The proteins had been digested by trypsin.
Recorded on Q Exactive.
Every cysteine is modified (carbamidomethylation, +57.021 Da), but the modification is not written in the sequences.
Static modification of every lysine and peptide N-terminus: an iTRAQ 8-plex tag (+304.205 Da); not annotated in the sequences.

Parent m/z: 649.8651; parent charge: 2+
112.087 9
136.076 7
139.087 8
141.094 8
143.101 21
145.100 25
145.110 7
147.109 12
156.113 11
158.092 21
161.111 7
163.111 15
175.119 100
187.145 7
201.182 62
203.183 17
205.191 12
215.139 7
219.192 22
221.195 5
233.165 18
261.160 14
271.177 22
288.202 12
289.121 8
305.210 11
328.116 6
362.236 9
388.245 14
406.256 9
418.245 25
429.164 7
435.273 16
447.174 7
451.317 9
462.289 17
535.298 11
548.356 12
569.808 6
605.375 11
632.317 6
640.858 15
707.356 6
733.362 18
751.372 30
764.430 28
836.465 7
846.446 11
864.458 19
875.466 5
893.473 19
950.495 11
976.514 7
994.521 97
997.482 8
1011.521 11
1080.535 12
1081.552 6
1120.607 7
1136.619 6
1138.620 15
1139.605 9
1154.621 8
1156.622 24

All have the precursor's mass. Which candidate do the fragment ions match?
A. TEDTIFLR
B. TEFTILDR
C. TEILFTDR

A, i.e. TEDTIFLR.

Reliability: 0.99
Fragment matches:
* 175.12 = y1
* 288.20 = y2
* 435.27 = y3
* 548.36 = y4
* 764.43 = y6
* 893.47 = y7
* 406.26 = b1
* 535.30 = b2
* 751.37 = b4
* 864.46 = b5
* 1011.52 = b6
* 158.09 = y1-NH3
* 271.18 = y2-NH3
* 418.25 = y3-NH3
* 875.47 = y7-H2O
* 632.32 = b3-H2O
* 733.36 = b4-H2O
* 846.45 = b5-H2O
* 836.47 = a5
* 640.86 = p-H2O++
* 112.09 = imm R-NH3
* 305.21 = cleaved tag